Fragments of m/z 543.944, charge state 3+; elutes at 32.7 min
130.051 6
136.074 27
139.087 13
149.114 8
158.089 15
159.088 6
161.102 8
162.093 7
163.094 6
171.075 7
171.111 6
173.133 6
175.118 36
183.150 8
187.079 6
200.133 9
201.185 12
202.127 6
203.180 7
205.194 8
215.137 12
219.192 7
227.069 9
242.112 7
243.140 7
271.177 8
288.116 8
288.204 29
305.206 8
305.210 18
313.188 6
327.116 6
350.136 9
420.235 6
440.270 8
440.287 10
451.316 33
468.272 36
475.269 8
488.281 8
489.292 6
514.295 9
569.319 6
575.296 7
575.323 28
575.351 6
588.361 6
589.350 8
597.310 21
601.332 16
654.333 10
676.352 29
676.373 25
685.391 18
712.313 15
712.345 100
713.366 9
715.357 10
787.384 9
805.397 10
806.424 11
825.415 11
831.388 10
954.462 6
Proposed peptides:
1) (itraq8)-YEDLETSAELR | 0.99
Mods: an iTRAQ 8-plex tag on the N-terminus
Molecular formula: C63[13C]7H112N17[15N]O26
Monoisotopic mass: 1628.8200 Da
Explained intensity: 50%
From protein: Titin (TTN, A0ABI8A553)
Location: 10050-10060
Observed mass: 1628.810 Da
Labelled peaks: [(136.074, "imm(Y)"), (158.089, "y(1)-NH3"), (175.118, "y(1)"), (271.177, "y(2)-NH3"), (288.116, "int(SAE)"), (288.204, "y(2)"), (305.210, "intact tag"), (440.287, "a(1)"), (468.272, "b(1)"), (488.281, "y(4)"), (569.319, "a(2)"), (575.323, "y(5)"), (597.310, "b(2)"), (676.352, "y(6)"), (712.345, "b(3)"), (787.384, "y(7)-H2O"), (805.397, "y(7)"), (825.415, "b(4)"), (954.462, "b(5)")]

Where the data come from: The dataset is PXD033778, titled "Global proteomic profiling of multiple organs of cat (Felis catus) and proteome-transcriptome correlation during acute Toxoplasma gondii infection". The sample under study is from Felis catus. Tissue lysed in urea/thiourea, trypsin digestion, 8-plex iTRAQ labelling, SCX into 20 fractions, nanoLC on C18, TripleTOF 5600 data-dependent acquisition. Sample conditions: time: 7 days post-infection. The digest was prepared with trypsin. Instrument of acquisition: TripleTOF 5600.